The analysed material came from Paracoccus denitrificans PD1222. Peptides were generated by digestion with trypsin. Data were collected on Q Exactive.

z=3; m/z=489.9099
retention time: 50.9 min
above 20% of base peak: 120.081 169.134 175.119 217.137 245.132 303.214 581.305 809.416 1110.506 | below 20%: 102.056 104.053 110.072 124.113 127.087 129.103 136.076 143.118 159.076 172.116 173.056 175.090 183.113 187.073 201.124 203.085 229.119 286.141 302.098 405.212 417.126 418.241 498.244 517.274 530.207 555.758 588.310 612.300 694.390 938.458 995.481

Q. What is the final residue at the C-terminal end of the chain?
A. Arginine, symbol R.

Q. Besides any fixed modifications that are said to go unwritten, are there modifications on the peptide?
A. Nope.

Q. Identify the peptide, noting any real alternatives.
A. IMLDGEDIYDKR
Estimated confidence: 0.99

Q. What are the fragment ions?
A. 175.119: y1, 303.214: y2, 418.241: y3, 581.305: y4, 694.390: y5, 809.416: y6, 405.212: y6^2, 938.458: y7, 995.481: y8, 498.244: y8^2, 1110.506: y9, 555.758: y9^2, 612.300: y10^2, 245.132: b2, 217.137: a2, 159.076: int. GE-CO, 173.056: int. DG, 187.073: int. GE, 201.124: int. LD-CO, 229.119: int. LD, 286.141: int. LDG, 302.098: int. DGE, 417.126: int. DGED, 102.056: E immonium, 104.053: M immonium, 136.076: Y immonium

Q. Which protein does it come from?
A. Phosphate ABC transporter ATP-binding protein, PhoT family (Pden_4327, A1BA47), residues 79 to 90.